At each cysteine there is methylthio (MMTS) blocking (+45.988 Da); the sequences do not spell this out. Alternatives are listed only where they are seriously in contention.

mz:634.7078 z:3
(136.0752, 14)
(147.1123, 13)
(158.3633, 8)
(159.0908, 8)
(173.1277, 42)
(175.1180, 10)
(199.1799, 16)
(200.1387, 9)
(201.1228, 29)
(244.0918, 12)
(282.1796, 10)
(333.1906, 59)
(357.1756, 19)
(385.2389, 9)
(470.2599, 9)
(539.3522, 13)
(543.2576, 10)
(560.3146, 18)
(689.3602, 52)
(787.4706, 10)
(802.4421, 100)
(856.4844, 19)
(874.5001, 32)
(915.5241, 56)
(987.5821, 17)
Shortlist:
- SLKPLFTSLILENIWK - high, 99%
Mods: none; Elemental formula: C92H148N20O23; Theoretical neutral mass: 1901.1026 Da; Share of listed intensity explained: 87%; Taxon: Saccharomyces cerevisiae; Neutral mass: 1901.102 Da; Residues the ladder does not order: S1-L2, K3-L5, F6-T7, N13-I14
Fragment ions: y1 147.1123, W immonium 159.0908, a2 173.1277, b2 201.1228, internal EN 244.0918, y2 333.1906, internal LEN 357.1756, internal ILEN 470.2599, b5 539.3522, internal ENIW 543.2576, y4 560.3146, y5 689.3602, b7 787.4706, y6 802.4421, b8-18 856.4844, b8 874.5001, y7 915.5241, b9 987.5821

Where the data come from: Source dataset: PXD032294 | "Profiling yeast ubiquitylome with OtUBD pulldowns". The sample was prepared from Saccharomyces cerevisiae. Sample conditions: material: whole cell lysate, affinity pulldown eluate; medium: YPD; time: mid-exponential phase. The peptides come from proteins digested with trypsin. Recorded on Q Exactive.